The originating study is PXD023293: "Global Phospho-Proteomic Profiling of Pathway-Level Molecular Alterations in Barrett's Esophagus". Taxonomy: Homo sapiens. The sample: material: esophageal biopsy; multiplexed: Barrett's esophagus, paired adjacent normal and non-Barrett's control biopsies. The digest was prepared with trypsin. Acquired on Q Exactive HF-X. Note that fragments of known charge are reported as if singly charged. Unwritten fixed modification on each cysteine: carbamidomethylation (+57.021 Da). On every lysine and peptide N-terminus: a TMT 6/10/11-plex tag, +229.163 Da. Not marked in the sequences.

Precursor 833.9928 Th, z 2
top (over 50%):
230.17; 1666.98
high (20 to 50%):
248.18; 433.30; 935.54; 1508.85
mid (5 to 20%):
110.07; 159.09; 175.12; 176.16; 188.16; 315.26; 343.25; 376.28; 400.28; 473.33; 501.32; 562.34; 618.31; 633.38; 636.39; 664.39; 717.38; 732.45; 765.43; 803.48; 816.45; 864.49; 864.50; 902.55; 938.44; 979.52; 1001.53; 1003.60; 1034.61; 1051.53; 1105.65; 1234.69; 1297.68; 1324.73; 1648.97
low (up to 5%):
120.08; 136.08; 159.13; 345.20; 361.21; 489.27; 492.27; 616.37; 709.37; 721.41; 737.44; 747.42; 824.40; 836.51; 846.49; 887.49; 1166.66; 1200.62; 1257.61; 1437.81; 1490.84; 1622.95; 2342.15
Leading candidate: LGTYTVAVAEGK
Chance of being right: 99%
Lower-ranked matches: none found
Mods: only the fixed ones; Formula: C70[13C]8H129N15[15N]2O22; Precursor mass error: +0.2 ppm; Protein match: Alpha-2-macroglobulin-like protein 1 (A2ML1, A8K2U0); Protein positions: 193-204; Taxon: Homo sapiens; Neutral mass: 1665.971 Da; Order not fixed by the main ion series: none
Fragment ions: 376.28 is y1, 433.30 is y2, 562.34 is y3, 633.38 is y4, 732.45 is y5, 803.48 is y6, 902.55 is y7, 1003.60 is y8, 1166.66 is y9, 1324.73 is y11, 343.25 is b1, 400.28 is b2, 501.32 is b3, 664.39 is b4, 765.43 is b5, 864.50 is b6, 935.54 is b7, 1034.61 is b8, 1105.65 is b9, 1234.69 is b10, 747.42 is b5-18, 846.49 is b6-18, 315.26 is a1, 473.33 is a3, 636.39 is a4, 737.44 is a5, 836.51 is a6, 1666.98 is parent, 136.08 is Imm-Y, 230.17 is whole tag